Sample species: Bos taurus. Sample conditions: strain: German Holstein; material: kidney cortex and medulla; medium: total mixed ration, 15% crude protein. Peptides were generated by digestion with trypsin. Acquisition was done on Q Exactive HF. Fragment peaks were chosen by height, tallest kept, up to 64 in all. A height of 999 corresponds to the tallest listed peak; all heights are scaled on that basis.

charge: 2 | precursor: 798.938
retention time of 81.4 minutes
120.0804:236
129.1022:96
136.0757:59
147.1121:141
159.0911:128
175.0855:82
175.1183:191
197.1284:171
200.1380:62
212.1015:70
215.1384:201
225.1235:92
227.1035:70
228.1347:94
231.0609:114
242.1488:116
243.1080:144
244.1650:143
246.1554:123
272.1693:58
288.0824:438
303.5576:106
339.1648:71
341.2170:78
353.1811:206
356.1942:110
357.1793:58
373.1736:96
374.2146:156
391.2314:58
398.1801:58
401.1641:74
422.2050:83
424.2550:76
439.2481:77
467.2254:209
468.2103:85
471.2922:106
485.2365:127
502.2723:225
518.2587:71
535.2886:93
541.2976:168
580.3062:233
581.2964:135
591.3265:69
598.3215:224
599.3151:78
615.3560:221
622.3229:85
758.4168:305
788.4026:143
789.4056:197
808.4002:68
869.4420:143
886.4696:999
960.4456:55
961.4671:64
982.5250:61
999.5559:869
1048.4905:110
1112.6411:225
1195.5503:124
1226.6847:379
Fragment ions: y1 = 175.1183, NL-CO internal = 200.1380, a2 = 215.1384, b2-H2O = 225.1235, NL internal = 228.1347, LQ internal = 242.1488, QN internal = 243.1080, y2 = 246.1554, NLI internal = 341.2170, b3-H2O = 353.1811, LQN internal = 356.1942, y3 = 374.2146, b4-H2O = 467.2254, b4-NH3 = 468.2103, b4 = 485.2365, y4 = 502.2723, b5-H2O = 580.3062, b5-NH3 = 581.2964, b5 = 598.3215, y5 = 615.3560, y6 = 758.4168, y7-NH3 = 869.4420, y7 = 886.4696, b8 = 982.5250, y8 = 999.5559, y9 = 1112.6411, y10 = 1226.6847
Matches:
1) ELQNLIQE[Methyl]LQQAR: 0.90
PTMs: methylation on E8
Formula: C68H117N21O23
Explained intensity: 60%
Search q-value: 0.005
Protein: Calbindin (CALB1, P04467)
Protein positions: 35-47
Species: Bos taurus
Measured neutral mass: 1595.861 Da
Order not fixed by the main ion series: E1-Q3